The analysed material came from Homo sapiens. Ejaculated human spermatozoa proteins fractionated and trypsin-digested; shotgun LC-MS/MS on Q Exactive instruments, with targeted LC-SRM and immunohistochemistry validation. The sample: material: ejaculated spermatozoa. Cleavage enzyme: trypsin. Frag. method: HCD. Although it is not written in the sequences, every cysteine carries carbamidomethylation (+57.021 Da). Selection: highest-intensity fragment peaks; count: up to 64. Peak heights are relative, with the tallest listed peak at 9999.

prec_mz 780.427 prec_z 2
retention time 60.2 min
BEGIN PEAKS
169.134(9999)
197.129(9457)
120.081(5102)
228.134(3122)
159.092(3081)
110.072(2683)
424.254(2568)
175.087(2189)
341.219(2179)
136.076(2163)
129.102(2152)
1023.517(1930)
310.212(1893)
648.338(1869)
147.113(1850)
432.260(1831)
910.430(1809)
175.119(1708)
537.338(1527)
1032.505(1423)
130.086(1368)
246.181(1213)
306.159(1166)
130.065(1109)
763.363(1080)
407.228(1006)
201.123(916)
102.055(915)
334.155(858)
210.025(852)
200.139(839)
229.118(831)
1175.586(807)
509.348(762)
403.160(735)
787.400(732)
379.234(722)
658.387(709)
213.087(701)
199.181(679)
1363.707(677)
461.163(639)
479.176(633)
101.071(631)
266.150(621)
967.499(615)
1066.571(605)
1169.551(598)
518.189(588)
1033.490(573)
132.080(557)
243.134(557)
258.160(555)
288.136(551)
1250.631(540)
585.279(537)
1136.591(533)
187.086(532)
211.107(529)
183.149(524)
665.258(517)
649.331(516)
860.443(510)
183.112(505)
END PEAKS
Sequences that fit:
#1 PVLNLIFDSEWVK 99%
Modifications: none | Share of listed intensity explained: 66% | Cleavages seen: 10 of 12 | Protein match: Putative malate dehydrogenase 1B (MDH1B, Q5I0G3) | Location: 343-355 | Neutral mass: 1558.839 Da
Interpreted peaks: 102.055 [E immonium], 120.081 [F immonium], 129.102 [y_1-H2O], 130.086 [y_1-NH3], 147.113 [y_1], 159.092 [W immonium], 169.134 [a_2], 197.129 [b_2], 200.139 [internal-LN-CO], 228.134 [internal-LN], 246.181 [y_2], 310.212 [b_3], 341.219 [internal-LNL], 403.160 [internal-SEW], 407.228 [b_4-NH3], 424.254 [b_4], 432.260 [y_3], 479.176 [internal-FDSE], 509.348 [a_5], 518.189 [internal-DSEW], 537.338 [b_5], 648.338 [y_5], 763.363 [y_6], 910.430 [y_7], 1023.517 [y_8], 1136.591 [y_9], 1250.631 [y_10]